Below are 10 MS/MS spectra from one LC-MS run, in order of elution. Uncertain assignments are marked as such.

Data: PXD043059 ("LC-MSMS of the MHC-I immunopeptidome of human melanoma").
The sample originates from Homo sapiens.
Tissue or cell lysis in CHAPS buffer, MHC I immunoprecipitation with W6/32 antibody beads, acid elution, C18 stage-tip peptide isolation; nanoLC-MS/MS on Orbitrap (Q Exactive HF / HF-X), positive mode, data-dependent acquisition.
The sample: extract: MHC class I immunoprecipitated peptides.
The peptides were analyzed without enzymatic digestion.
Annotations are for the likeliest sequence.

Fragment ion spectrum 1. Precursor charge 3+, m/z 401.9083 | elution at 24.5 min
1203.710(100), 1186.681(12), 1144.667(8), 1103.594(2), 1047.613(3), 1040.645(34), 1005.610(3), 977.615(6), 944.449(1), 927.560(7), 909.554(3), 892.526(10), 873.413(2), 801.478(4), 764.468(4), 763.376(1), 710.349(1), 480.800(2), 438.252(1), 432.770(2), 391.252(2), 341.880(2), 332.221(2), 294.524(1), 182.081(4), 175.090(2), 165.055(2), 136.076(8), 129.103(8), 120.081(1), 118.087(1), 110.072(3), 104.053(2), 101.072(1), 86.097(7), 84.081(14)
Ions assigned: 182.081 y1 +Y, 1047.613 y8, 391.252 b6++, 909.554 b7 +Q, 764.468 b6-NH3, 892.526 b7-NH3, 1005.610 b8-NH3, 1203.710 prec, 86.097 imm(L/I), 101.072 imm(Q), 136.076 imm(Y)
Candidate: RLARQRQLY, very strong
Calculated mass: 1202.6996 Da
Matched intensity: 54%

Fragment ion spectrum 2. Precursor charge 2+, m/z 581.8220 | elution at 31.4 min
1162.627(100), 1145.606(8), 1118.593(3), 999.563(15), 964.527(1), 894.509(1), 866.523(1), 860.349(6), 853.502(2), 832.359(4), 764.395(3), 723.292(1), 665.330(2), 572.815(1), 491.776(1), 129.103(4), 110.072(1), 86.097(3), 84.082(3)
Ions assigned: 853.502 b7, 964.527 b8-NH3, 572.815 prec-H2O++, 1162.627 prec, 86.097 imm(L/I)
Candidate: RLAEVQRQY, weak

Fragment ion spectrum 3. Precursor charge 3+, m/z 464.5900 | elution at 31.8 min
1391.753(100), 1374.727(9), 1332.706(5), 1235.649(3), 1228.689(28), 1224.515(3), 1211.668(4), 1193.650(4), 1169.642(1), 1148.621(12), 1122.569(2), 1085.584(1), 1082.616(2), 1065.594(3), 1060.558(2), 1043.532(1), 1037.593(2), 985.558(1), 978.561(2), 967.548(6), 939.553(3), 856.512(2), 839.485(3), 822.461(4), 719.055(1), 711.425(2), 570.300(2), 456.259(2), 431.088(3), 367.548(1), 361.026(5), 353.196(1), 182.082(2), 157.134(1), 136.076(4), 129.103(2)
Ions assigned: 182.082 y1 +Y, 822.461 y6, 1122.569 y10, 1235.649 y11 +I, 570.300 b6, 839.485 b8 +RL, 1082.616 b10 +RS, 978.561 b9-NH3, 1065.594 b10-NH3, 1193.650 b11-NH3, 1391.753 prec, 136.076 imm(Y)
Candidate: RIGAGDRLRSQY, strong
Calculated mass: 1390.7429 Da
Matched intensity: 57%

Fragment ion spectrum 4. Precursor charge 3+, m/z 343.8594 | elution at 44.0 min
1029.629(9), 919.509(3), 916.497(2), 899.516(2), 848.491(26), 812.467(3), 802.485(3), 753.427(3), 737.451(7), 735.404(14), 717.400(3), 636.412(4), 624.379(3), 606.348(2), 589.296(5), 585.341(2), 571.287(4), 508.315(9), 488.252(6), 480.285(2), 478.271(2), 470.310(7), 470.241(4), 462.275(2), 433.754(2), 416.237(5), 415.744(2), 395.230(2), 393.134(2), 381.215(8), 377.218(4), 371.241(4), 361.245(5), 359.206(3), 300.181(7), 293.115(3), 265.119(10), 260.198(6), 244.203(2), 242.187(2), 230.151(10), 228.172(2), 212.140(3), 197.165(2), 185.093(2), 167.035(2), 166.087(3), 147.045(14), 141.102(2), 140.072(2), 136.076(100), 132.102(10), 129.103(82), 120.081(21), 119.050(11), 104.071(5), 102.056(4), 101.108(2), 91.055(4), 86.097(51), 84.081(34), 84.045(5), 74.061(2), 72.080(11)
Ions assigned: 132.102 y1 +I, 260.198 y2 +K, 361.245 y3 +T, 508.315 y4 +F, 636.412 y5 +K, 737.451 y6 +T, 433.754 y7++ +E, 293.115 b2 +YE, 242.187 y2-H2O, 848.491 y7-H2O, 265.119 a2, 212.140 int. TK-H2O, 230.151 int. TK, 359.206 int. TKF-H2O, 377.218 int. TKF, 478.271 int. TKFT, 74.061 imm(T), 84.045 imm(E-H2O), 84.081 imm(K-NH3), 86.097 imm(L/I), 101.108 imm(K), 102.056 imm(E), 120.081 imm(F), 136.076 imm(Y)
Candidate: YETKFTKI, very strong
Calculated mass: 1028.5542 Da
Matched intensity: 56%

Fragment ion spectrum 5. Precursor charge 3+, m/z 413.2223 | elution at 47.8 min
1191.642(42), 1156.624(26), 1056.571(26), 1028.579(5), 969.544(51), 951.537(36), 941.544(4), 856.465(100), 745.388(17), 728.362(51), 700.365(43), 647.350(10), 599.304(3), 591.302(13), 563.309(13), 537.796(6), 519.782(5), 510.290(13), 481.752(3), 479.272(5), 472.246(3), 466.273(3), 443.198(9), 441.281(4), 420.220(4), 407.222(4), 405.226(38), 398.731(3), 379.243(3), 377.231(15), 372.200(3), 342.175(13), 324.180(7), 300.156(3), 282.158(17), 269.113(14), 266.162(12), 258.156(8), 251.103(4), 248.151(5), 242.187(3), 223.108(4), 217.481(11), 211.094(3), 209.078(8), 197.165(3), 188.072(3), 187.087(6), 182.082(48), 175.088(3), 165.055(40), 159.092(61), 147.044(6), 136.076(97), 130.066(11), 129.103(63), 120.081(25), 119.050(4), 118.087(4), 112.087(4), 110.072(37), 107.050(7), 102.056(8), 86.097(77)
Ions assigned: 182.082 y1 +Y, 269.113 y2 +S, 510.290 y4 +KI, 647.350 y5 +H, 324.180 y5++, 258.156 b2 +RT, 405.226 b3 +F, 591.302 b4 +W, 728.362 b5 +H, 856.465 b6 +K, 969.544 b7 +I, 1056.571 b8 +S, 251.103 y2-H2O, 481.752 y7-H2O++, 420.220 b6-NH3++, 951.537 b7-H2O, 519.782 b8-H2O++, 377.231 a3, 563.309 a4, 700.365 a5, 941.544 a7, 1028.579 a8, 407.222 prec-H2O+++, 242.187 int. KI, 266.162 int. HK, 379.243 int. HKI, 466.273 int. HKIS, 86.097 imm(L/I), 110.072 imm(H), 112.087 imm(R-NH3), 120.081 imm(F), 136.076 imm(Y), 159.092 imm(W)
Candidate: RTFWHKISY, very strong
Calculated mass: 1236.6404 Da
Matched intensity: 71%

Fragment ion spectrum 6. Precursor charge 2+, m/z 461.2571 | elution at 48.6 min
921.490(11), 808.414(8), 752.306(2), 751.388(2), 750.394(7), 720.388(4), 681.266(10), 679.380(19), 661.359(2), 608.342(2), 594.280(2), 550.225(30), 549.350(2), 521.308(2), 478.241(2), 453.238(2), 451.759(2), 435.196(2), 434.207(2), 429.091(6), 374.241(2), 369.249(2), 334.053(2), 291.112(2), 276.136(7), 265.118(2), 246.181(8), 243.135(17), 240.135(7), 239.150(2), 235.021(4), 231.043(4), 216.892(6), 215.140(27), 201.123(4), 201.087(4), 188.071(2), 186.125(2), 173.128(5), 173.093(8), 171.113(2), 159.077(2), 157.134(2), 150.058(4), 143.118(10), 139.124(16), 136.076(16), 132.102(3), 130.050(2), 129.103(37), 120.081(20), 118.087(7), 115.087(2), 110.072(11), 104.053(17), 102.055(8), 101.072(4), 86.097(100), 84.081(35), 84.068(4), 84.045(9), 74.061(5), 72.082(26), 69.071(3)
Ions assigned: 118.087 y1 +V, 246.181 y2 +K, 374.241 y3 +Q, 521.308 y4 +F, 608.342 y5 +S, 679.380 y6 +A, 808.414 y7 +E, 243.135 b2 +IE, 661.359 y6-H2O, 215.140 a2, 159.077 int. AS, 173.093 int. EA-CO, 201.087 int. EA, 276.136 int. FQ, 434.207 int. ASFQ, 72.082 imm(V), 84.045 imm(E-H2O), 84.081 imm(K-NH3), 86.097 imm(L/I), 101.072 imm(Q), 102.055 imm(E), 120.081 imm(F)
Candidate: IEASFQKV, very strong
Calculated mass: 920.4967 Da
Matched intensity: 55%

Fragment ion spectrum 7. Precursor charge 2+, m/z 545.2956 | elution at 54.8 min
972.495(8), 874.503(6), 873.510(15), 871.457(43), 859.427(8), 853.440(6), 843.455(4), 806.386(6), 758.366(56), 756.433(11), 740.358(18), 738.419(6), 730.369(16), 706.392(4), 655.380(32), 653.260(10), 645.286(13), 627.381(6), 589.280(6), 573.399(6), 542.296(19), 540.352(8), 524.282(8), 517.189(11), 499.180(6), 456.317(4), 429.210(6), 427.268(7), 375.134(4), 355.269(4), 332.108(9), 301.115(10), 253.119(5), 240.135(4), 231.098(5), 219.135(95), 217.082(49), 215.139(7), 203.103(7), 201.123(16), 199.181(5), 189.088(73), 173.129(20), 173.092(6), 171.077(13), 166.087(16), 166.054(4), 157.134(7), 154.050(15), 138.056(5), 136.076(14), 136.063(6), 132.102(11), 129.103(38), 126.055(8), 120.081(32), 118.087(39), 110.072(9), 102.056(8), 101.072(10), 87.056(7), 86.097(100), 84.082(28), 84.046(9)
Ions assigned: 118.087 y1 +V, 219.135 y2 +T, 573.399 y5 +KLI, 873.510 y8 +DGQ, 217.082 b2 +SE, 332.108 b3 +D, 517.189 b5 +GQ, 645.286 b6 +K, 758.366 b7 +L, 871.457 b8 +I, 972.495 b9 +T, 201.123 y2-H2O, 499.180 b5-H2O, 740.358 b7-H2O, 853.440 b8-H2O, 189.088 a2, 843.455 a8, 215.139 int. IT, 301.115 int. DGQ, 355.269 int. KLI, 427.268 int. GQKL, 429.210 int. DGQK, 456.317 int. KLIT, 84.046 imm(E-H2O), 84.082 imm(K-NH3), 86.097 imm(L/I), 101.072 imm(Q), 102.056 imm(E)
Candidate: SEDGQKLITV, very strong
Calculated mass: 1088.5714 Da
Matched intensity: 63%

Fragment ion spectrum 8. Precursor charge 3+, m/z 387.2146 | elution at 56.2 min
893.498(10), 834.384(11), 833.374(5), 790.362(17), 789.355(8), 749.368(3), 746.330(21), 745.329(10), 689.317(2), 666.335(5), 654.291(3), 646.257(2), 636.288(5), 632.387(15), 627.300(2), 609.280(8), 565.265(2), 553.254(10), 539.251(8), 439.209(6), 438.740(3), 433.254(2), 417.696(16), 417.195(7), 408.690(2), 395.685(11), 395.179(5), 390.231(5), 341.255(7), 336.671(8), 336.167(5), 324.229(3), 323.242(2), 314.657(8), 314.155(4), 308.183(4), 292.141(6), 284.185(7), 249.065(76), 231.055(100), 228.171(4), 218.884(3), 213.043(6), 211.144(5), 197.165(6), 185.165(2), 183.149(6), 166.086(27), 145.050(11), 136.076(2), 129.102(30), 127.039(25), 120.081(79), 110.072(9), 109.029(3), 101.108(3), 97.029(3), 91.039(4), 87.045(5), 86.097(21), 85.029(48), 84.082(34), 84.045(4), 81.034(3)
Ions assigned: 166.086 y1 +F, 228.171 b2 +KV, 341.255 b3 +L, 632.387 b6 +PGH, 390.231 b7++ +F, 893.498 b8 +N, 211.144 b2-NH3, 323.242 b3-H2O, 324.229 b3-NH3, 308.183 b6-NH3++, 438.740 b8-NH3++, 101.108 a1, 292.141 int. PGH, 439.209 int. PGHF, 553.254 int. PGHFN, 84.082 imm(K-NH3), 86.097 imm(L/I), 110.072 imm(H), 120.081 imm(F)
Candidate: KVLPGHFNTF, very strong
Calculated mass: 1158.6186 Da
Matched intensity: 33%

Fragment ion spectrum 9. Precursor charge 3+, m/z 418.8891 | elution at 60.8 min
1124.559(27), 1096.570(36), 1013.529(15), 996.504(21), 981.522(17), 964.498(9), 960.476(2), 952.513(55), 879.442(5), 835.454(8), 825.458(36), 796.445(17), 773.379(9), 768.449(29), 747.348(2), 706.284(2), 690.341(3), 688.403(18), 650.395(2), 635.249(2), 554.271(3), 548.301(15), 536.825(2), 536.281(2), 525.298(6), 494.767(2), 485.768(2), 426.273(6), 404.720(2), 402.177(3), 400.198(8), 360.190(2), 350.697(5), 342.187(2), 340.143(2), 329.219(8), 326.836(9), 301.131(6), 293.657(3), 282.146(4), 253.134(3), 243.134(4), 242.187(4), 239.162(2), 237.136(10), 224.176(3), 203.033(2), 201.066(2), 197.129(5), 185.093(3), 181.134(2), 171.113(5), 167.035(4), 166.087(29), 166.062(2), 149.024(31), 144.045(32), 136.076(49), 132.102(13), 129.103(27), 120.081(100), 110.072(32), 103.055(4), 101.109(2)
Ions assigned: 166.087 y1 +F, 242.187 b2 +KL, 329.219 b3 +S, 426.273 b4 +P, 688.403 b6 +YV, 825.458 b7 +H, 494.767 b8++ +Y, 224.176 b2-H2O, 404.720 b7-NH3++, 536.281 b9-H2O++, 101.109 a1, 360.190 int. PYV, 400.198 int. YVH, 402.177 int. HYT, 110.072 imm(H), 120.081 imm(F), 136.076 imm(Y)
Candidate: KLSPYVHYTF, very strong
Calculated mass: 1253.6445 Da
Matched intensity: 39%

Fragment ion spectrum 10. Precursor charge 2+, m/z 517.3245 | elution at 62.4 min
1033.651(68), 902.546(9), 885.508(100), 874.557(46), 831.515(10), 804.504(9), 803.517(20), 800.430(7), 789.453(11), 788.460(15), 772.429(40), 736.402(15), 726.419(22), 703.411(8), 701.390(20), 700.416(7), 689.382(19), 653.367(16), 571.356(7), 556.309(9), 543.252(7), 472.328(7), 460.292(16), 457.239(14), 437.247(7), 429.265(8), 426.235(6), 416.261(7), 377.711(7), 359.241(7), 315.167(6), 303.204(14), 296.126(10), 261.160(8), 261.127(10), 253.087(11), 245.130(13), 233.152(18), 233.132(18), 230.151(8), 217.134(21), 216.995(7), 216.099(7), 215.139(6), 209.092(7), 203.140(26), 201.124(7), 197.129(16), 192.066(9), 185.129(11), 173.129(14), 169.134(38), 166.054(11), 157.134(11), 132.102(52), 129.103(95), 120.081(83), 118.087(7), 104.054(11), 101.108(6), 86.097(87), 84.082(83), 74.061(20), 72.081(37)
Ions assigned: 132.102 y1 +I, 203.140 y2 +A, 804.504 y7, 230.151 b2 +KT, 571.356 b5 +NVK, 831.515 b7 +FL, 416.261 b7++, 902.546 b8 +A, 185.129 y2-H2O, 426.235 b4-NH3, 700.416 b6-H2O, 701.390 b6-NH3, 885.508 b8-NH3, 101.108 a1, 803.517 a7, 874.557 a8, 1033.651 prec, 315.167 int. TNV, 460.292 int. KFLA, 72.081 imm(V), 74.061 imm(T), 84.082 imm(K-NH3), 86.097 imm(L/I), 120.081 imm(F)
Candidate: KTNVKFLAI, very strong
Calculated mass: 1032.6332 Da
Matched intensity: 56%